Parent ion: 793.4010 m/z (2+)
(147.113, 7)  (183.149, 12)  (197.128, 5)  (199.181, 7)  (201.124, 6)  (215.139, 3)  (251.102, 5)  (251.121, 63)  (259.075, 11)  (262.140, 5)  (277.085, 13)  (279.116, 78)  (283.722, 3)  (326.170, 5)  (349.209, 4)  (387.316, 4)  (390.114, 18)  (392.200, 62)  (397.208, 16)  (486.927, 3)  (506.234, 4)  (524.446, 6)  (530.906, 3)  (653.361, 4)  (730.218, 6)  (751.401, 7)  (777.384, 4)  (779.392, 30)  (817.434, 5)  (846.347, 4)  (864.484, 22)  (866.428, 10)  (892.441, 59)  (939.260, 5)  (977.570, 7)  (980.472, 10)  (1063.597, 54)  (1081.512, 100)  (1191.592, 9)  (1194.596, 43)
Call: MFLITNSPSSFVDK
Assignment confidence: 99%
Also possible: none in contention
Modifications: none
Calculated mass: 1584.7858 Da
Observed mass: 1584.787 Da
Residues whose order the peaks leave open: M1-F2, P8-V12
Fragment matches: 147.113 y1; 262.140 y2; 779.392 y7; 866.428 y8; 980.472 y9; 1081.512 y10; 1194.596 y11; 279.116 b2; 392.200 b3; 251.121 a2; 197.128 internal IT-H2O; 215.139 internal IT

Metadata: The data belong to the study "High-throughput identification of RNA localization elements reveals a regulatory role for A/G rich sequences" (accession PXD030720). Sample source (organism): Mus musculus. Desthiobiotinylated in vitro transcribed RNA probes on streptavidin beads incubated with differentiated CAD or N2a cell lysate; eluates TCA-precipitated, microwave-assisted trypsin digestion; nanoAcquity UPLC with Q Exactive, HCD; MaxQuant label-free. Digest: trypsin. Acquisition instrument: Q Exactive HF. Peaks come from MaxQuant's processed lists, in which most multiply charged fragments are given as 1+.